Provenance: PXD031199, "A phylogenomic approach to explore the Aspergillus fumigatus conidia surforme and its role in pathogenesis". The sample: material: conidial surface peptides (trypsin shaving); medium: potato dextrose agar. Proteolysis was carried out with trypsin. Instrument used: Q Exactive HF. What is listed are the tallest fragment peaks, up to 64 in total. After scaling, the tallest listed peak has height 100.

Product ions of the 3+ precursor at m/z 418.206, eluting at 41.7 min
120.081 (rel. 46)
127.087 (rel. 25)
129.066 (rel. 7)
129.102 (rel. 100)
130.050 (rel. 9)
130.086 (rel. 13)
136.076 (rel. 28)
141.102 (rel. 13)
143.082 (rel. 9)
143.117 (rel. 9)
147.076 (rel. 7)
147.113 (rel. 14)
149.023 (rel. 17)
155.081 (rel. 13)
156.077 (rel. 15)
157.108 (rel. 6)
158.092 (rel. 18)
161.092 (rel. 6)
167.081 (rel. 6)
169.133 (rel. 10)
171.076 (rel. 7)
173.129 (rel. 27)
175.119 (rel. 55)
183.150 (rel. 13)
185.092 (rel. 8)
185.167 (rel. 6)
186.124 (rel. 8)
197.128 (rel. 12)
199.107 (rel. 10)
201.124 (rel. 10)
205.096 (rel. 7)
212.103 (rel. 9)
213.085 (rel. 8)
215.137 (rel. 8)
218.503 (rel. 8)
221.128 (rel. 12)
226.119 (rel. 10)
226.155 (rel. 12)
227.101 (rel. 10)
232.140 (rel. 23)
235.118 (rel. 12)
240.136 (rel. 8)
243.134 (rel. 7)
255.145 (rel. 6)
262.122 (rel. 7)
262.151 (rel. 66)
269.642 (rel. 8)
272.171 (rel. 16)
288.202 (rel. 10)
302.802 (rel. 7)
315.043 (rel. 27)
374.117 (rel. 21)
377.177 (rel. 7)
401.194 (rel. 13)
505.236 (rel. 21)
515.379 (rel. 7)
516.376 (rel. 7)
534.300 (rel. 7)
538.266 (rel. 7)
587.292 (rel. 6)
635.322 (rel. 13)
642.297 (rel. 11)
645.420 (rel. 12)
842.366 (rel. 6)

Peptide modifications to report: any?
None.

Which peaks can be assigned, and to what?
y1 at 175.119 | y2 at 262.151 | y3 at 377.177 | y4 at 505.236 | y5 at 642.297 | y7 at 842.366 | b2 at 155.081 | y1-H2O at 157.108 | y1-NH3 at 158.092 | a2 at 127.087

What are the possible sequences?
GPKQEAHQDSR 0.99

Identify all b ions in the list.
b2.

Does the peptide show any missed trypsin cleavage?
1 left uncut: after K3.

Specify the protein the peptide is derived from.
Uncharacterized protein (NFIA_011830, A1D251, Neosartorya fischeri), residues 185 to 195.

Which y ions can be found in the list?
y1, y2, y3, y4, y5 and y7.